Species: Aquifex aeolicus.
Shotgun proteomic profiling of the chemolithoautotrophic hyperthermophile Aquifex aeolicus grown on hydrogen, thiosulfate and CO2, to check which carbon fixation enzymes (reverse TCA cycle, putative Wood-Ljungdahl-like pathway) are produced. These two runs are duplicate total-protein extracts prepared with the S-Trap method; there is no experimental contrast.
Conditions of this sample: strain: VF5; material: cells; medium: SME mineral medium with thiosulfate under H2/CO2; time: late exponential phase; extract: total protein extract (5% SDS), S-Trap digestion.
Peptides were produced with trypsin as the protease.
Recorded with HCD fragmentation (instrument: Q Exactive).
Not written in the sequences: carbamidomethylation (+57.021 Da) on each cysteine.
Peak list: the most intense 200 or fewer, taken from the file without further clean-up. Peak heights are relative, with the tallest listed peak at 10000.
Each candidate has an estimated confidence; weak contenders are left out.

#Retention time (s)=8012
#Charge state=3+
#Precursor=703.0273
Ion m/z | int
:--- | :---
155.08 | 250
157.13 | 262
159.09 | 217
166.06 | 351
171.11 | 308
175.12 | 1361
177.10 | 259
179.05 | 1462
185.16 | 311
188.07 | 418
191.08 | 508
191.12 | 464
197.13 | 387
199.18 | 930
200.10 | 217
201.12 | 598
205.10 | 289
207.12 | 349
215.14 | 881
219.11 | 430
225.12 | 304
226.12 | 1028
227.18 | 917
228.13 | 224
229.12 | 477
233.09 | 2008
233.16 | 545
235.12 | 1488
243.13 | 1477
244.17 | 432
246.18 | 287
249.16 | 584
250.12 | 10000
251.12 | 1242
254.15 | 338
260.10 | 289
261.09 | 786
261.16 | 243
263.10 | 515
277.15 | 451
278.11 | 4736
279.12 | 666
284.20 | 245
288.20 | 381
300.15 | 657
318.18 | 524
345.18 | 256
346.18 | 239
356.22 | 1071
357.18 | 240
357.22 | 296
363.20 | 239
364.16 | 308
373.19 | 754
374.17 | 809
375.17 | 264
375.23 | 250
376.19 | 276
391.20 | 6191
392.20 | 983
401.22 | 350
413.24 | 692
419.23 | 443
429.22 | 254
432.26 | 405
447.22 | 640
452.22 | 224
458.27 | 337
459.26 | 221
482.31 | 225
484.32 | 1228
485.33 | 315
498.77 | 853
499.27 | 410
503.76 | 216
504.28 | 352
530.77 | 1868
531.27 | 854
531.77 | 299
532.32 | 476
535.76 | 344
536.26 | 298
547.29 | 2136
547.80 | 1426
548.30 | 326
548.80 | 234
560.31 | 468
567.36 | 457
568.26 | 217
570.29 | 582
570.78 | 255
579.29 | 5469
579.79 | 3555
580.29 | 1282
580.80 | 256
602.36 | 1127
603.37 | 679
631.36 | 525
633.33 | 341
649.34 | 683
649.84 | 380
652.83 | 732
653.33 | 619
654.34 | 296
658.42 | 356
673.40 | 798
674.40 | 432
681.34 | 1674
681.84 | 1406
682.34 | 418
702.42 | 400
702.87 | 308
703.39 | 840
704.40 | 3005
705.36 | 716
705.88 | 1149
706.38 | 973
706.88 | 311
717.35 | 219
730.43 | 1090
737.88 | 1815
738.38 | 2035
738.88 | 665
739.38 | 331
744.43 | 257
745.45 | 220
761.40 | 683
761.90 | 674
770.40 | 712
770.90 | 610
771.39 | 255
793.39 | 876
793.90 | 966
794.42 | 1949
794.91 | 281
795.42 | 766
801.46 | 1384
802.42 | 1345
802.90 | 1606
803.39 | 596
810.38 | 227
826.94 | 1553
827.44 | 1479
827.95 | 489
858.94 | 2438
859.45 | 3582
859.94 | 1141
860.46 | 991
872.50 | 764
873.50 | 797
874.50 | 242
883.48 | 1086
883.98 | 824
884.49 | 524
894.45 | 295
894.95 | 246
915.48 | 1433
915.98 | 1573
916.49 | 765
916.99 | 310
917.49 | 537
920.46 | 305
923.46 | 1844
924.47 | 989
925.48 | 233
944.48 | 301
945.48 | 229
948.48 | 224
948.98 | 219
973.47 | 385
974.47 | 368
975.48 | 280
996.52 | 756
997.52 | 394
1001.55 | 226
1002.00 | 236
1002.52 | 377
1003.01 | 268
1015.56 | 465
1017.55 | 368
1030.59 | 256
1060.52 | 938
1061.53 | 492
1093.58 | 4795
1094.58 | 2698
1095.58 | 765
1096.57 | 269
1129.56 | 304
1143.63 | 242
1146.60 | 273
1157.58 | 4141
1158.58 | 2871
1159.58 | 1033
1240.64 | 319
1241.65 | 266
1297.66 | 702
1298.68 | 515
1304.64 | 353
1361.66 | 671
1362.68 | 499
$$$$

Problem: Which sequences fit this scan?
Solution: NYLLELGFPHEYM(+15.99)PVLR
Confidence in the match: very high

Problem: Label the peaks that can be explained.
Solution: y1 175.12, y2 288.20, y4 484.32, y5 631.36, y6 794.42, y7 923.46, y8 1060.52, y8²⁺ 530.77, y9 1157.58, y9²⁺ 579.29, y10 1304.64, y10²⁺ 652.83, y11 1361.66, y11²⁺ 681.34, y12²⁺ 737.88, y14²⁺ 858.94, y15²⁺ 915.48, b2 278.11, b3 391.20, b4 504.28, b5 633.33, y5-CH4SO 567.36, y6-CH4SO 730.43, y8-CH4SO 996.52, y8-CH4SO²⁺ 498.77, y9-CH4SO 1093.58, y9-CH4SO²⁺ 547.29, y9-H2O²⁺ 570.29, y10-CH4SO 1240.64, y11-CH4SO 1297.66, y11-CH4SO²⁺ 649.34, y12-CH4SO²⁺ 705.88, y13-H2O²⁺ 793.39, y14-CH4SO²⁺ 826.94, y15-CH4SO²⁺ 883.48, b2-H2O 260.10, b2-NH3 261.09, b3-H2O 373.19, b3-NH3 374.17, a2 250.12, a3 363.20, internal-LG 171.11, internal-GF-CO 177.10, internal-PV 197.13, internal-LL-CO 199.18, internal-GF 205.10, internal-PH-CO 207.12, internal-LE-CO 215.14, internal-LE-H2O 225.12, internal-LL 227.18, internal-PH 235.12, internal-LE 243.13, internal-YL-CO 249.16, internal-YL 277.15, internal-ELG 300.15, internal-LGF 318.18, internal-LLE 356.22, internal-PHE 364.16, internal-LELG 413.24, internal-ELGF 447.22, a2 13C 251.12, b2 13C 279.12, b3-NH3 13C 375.17, b3 13C 392.20, y4 13C 485.33, y8-CH4SO²⁺ 13C 499.27, y8²⁺ 13C 531.27, y8²⁺ 13C2 531.77, y9-CH4SO²⁺ 13C 547.80, y9-CH4SO²⁺ 13C2 548.30, y9-CH4SO²⁺ 13C3 548.80, y9²⁺ 13C 579.79, y9²⁺ 13C2 580.29, y9²⁺ 13C3 580.80, y11-CH4SO²⁺ 13C 649.84, y10²⁺ 13C 653.33, y11²⁺ 13C 681.84, y11²⁺ 13C2 682.34, y12-CH4SO²⁺ 13C 706.38, y12-CH4SO²⁺ 13C2 706.88, y12²⁺ 13C 738.38, y12²⁺ 13C2 738.88, y12²⁺ 13C3 739.38, y13-H2O²⁺ 13C 793.90, y6 13C 795.42, y14-CH4SO²⁺ 13C 827.44, y14-CH4SO²⁺ 13C2 827.95, y15-CH4SO²⁺ 13C 883.98, y15²⁺ 13C 915.98, y15²⁺ 13C2 916.49, y15²⁺ 13C3 916.99, y7 13C 924.47, y7 13C2 925.48, y8-CH4SO 13C 997.52, y8 13C 1061.53, y9-CH4SO 13C 1094.58, y9-CH4SO 13C2 1095.58, y9 13C 1158.58, y9 13C2 1159.58, y10-CH4SO 13C 1241.65

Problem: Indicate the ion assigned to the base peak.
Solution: m/z 250.12 = a2; the first 2 residues (NY), charge 1+, minus CO.

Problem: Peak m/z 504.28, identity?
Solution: It is b4 at m/z 504.28: the first 4 residues (NYLL), charge 1+.